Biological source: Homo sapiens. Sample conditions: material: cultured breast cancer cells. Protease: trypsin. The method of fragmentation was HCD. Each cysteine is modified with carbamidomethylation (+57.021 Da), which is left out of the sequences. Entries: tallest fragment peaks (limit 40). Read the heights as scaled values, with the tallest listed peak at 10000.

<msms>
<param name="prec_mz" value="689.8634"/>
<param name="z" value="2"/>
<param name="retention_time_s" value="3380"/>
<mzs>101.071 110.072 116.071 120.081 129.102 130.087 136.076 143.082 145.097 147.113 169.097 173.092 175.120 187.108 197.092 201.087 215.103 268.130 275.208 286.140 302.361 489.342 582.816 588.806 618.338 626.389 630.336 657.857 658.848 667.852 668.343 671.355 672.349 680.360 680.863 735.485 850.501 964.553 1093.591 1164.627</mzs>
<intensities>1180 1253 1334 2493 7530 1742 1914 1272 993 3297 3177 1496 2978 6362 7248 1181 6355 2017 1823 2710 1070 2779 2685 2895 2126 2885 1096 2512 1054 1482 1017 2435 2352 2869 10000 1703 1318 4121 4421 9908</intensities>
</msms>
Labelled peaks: y1 (147.113), y2 (275.208), y4 (489.342), y6 (735.485), y7 (850.501), y8 (964.553), y9 (1093.591), y10 (1164.627), y10++ (582.816), y11++ (618.338), b2 (215.103), b3 (286.140), y1-H2O (129.102), y1-NH3 (130.087), b2-H2O (197.092), b3-H2O (268.130), a1 (116.071), a2 (187.108), precursor-H2O++ (680.863), internal AA (143.082), internal AE-CO (173.092), internal AE (201.087), immonium F (120.081)
Best match: [Acetyl]-TAAENDFVTLKK
Est. probability: 99%
Modifications: acetylation on the N-terminus; Chemical formula: C61H99N15O21; Monoisotopic mass: 1377.7140 Da; Mass error: -1.3 ppm; Intensity explained: 72%; Bonds covered: 9 of 11; Protein match: Keratin, type II cytoskeletal 2 epidermal (KRT2, P35908); Location: 276-287; Taxon: Homo sapiens